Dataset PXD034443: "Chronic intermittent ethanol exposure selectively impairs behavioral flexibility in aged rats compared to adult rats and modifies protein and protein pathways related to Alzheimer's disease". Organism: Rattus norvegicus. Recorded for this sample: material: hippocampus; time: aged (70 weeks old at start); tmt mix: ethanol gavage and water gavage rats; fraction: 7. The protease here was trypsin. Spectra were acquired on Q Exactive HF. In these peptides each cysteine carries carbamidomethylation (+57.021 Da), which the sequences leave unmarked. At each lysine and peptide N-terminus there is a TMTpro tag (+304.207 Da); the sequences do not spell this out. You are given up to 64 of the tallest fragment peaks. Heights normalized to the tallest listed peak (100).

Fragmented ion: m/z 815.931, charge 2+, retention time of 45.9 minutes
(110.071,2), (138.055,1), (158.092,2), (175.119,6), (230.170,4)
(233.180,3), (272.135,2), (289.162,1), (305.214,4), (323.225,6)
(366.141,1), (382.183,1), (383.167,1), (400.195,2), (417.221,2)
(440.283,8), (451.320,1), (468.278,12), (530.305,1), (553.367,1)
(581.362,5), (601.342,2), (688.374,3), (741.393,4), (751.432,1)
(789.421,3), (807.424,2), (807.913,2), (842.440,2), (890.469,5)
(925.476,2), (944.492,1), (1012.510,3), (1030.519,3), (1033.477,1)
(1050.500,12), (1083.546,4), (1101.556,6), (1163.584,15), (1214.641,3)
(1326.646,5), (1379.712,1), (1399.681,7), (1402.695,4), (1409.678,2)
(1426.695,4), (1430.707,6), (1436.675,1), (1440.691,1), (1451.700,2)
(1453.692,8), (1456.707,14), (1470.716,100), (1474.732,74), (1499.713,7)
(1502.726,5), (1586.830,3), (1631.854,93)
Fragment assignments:
- y1 +R, 175.119
- y2 +N, 289.162
- y3 +Q, 417.221
- y4 +I, 530.305
- y5 +A, 601.342
- y6 +S, 688.374
- y7 +T, 789.421
- y8 +T, 890.469
- y9 +C, 1050.500
- y10 +I, 1163.584
- b1 +Y, 468.278
- b2 +I, 581.362
- b3 +C, 741.393
- b4 +T, 842.440
- b6 +TS, 1030.519
- b7 +A, 1101.556
- b8 +I, 1214.641
- y1-NH3, 158.092
- y2-NH3, 272.135
- y3-NH3, 400.195
- y9-NH3, 1033.477
- b5-H2O, 925.476
- b6-H2O, 1012.510
- b7-H2O, 1083.546
- a1, 440.283
- a2, 553.367
- precursor-NH3 2+, 807.424
- intact tag, 305.214
Peptide call: YICTTSAIQNR
Estimated confidence: near certain, 99%
Modified residues: only the fixed ones
Chemical formula: C63[13C]7H116N18[15N]2O22S
Explained intensity: 24%
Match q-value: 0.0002
Observed mass: 1629.847 Da
Stretches of unproven order: none